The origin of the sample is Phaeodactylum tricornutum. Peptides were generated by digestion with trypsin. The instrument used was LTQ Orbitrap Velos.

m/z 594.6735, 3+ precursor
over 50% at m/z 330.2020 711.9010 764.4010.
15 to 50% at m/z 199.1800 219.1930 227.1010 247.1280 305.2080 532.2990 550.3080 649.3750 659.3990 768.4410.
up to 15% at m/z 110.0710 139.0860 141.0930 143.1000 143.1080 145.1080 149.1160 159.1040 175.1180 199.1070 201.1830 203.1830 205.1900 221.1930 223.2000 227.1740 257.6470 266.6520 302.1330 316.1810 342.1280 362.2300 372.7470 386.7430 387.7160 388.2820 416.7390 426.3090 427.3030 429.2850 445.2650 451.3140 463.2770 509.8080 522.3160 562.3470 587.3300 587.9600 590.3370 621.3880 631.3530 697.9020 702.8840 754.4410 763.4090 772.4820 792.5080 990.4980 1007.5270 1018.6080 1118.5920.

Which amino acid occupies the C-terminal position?
It is aspartate (D).

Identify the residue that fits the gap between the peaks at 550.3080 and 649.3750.
A difference of 99.0670 is observed; it matches valine (V), residue mass 99.0684.

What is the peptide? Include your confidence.
  [iTRAQ8plex]-GTSVDPEK[iTRAQ8plex]LLD (99%)

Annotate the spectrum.
247.13 is y2; 792.51 is y4; 1018.61 is y6; 509.81 is y6++; 362.23 is b1; 463.28 is b2; 550.31 is b3; 649.38 is b4; 764.40 is b5; 990.50 is b7; 711.90 is b8++; 768.44 is b9++; 445.27 is b2-H2O; 532.30 is b3-H2O; 702.88 is b8-H2O++; 522.32 is a3; 199.11 is internal PE-CO; 199.18 is internal LL-CO; 227.10 is internal PE; 227.17 is internal LL; 302.13 is internal SVD; 342.13 is internal DPE; 562.35 is internal EK[iTRAQ8plex]; 659.40 is internal PEK[iTRAQ8plex]; 772.48 is internal PEK[iTRAQ8plex]L; 305.21 is cleaved tag

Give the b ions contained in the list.
b1, b2, b3, b4, b5, b7, b8 and b9.